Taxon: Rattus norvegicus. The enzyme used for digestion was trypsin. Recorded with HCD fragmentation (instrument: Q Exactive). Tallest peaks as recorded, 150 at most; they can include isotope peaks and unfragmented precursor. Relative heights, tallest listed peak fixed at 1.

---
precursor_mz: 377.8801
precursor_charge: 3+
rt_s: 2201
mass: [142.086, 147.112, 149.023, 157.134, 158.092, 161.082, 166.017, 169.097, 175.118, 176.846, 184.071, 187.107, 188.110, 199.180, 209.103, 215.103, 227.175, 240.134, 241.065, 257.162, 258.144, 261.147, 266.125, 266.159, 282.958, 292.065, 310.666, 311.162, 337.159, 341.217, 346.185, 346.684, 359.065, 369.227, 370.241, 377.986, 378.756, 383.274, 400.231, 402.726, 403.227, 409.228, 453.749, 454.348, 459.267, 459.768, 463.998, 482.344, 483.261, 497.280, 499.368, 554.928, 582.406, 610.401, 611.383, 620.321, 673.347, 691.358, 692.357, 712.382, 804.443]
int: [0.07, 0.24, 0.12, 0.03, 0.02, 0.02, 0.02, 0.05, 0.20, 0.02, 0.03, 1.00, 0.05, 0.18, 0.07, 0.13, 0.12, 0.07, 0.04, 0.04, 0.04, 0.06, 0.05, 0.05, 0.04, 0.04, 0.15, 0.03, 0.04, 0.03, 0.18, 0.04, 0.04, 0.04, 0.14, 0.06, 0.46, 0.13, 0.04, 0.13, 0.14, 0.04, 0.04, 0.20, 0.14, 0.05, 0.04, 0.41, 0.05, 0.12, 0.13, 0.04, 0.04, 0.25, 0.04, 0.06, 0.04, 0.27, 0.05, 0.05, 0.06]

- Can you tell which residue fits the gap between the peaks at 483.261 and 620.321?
  A residue mass of 137.059, that of histidine (H), matches the observed gap of 137.060.

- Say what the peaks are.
  m/z 147.112: y1
m/z 483.261: y4
m/z 620.321: y5
m/z 310.666: y5^2
m/z 691.358: y6
m/z 346.185: y6^2
m/z 804.443: y7
m/z 402.726: y7^2
m/z 459.267: y8^2
m/z 215.103: b2
m/z 266.159: y2-H2O
m/z 187.107: a2
m/z 199.180: internal IL-CO
m/z 209.103: internal AH
m/z 227.175: internal IL
m/z 266.125: internal HQ
m/z 337.159: internal AHQ
m/z 188.110: a2 M+1
m/z 346.684: y6^2 M+1
m/z 403.227: y7^2 M+1
m/z 459.768: y8^2 M+1
m/z 692.357: y6 M+1

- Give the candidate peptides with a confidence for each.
  DVILAHQAHK (confidence 0.99)

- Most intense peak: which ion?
  The peak at m/z 187.107 belongs to a2, i.e. the first 2 residues (DV), charge 1+, minus CO.